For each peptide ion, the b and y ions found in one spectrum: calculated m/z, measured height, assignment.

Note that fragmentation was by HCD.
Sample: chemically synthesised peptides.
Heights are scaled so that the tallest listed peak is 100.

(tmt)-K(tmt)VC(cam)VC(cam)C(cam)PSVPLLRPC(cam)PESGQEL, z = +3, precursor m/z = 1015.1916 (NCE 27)
132.102 ... 2 y1
261.145 ... 2 y2
294.218 ... 2 b1(2+)
389.203 ... 2 y3
423.767 ... 5 b3(2+)
473.301 ... 9 b4(2+)
533.257 ... 2 y5
553.317 ... 20 b5(2+)
587.428 ... 3 b1
633.332 ... 54 b6(2+)
681.858 ... 2 b7(2+)
686.497 ... 2 b2
725.374 ... 56 b8(2+)
748.382 ... 10 y13(2+)
759.352 ... 8 y7
774.909 ... 71 b9(2+)
797.917 ... 2 y14(2+)
879.977 ... 6 b11(2+)
889.959 ... 7 y16(2+)
936.519 ... 4 b12(2+)
945.596 ... 4 b4
1014.570 ... 100 b13(2+)
1105.626 ... 6 b5
1143.111 ... 8 b15(2+)
1172.536 ... 6 y10
1256.159 ... 7 b17(2+)
1265.657 ... 7 b6
1285.620 ... 3 y11
1299.675 ... 4 b18(2+)
1328.186 ... 2 b19(2+)
1495.757 ... 40 y13
1548.810 ... 5 b9
1778.911 ... 4 y16

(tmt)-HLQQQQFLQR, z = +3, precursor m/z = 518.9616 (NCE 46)
175.119 ... 25 y1
184.118 ... 7 b1(2+)
240.660 ... 2 b2(2+)
303.178 ... 10 y2
304.690 ... 10 b3(2+)
367.229 ... 100 b1
368.719 ... 3 b4(2+)
416.262 ... 11 y3
480.313 ... 32 b2
563.330 ... 14 y4
608.372 ... 15 b3
691.389 ... 10 y5
736.430 ... 3 b4
819.447 ... 4 y6
947.506 ... 2 y7

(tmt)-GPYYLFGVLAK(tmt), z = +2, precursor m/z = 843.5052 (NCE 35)
287.192 ... 74 b1
376.276 ... 100 y1
384.244 ... 8 b2
447.313 ... 78 y2
547.308 ... 53 b3
560.397 ... 88 y3
659.465 ... 20 y4
710.371 ... 94 b4
716.487 ... 83 y5
823.455 ... 87 b5
863.555 ... 87 y6
970.524 ... 44 b6
976.639 ... 46 y7
1027.545 ... 46 b7
1126.613 ... 44 b8
1139.703 ... 18 y8
1239.698 ... 24 b9
1310.735 ... 18 b10
1399.819 ... 20 y10

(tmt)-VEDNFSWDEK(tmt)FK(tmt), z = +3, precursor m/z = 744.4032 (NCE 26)
329.239 ... 12 b1
376.276 ... 7 y1
440.805 ... 18 y3(2+)
458.281 ... 5 b2
505.326 ... 100 y4(2+)
523.344 ... 6 y2
562.839 ... 6 y5(2+)
573.308 ... 22 b3
687.351 ... 4 b4
699.395 ... 10 y7(2+)
829.951 ... 51 y9(2+)
854.933 ... 10 b10(2+)
887.464 ... 8 y10(2+)
921.452 ... 5 b6
928.467 ... 10 b11(2+)
951.986 ... 25 y11(2+)
1222.558 ... 37 b8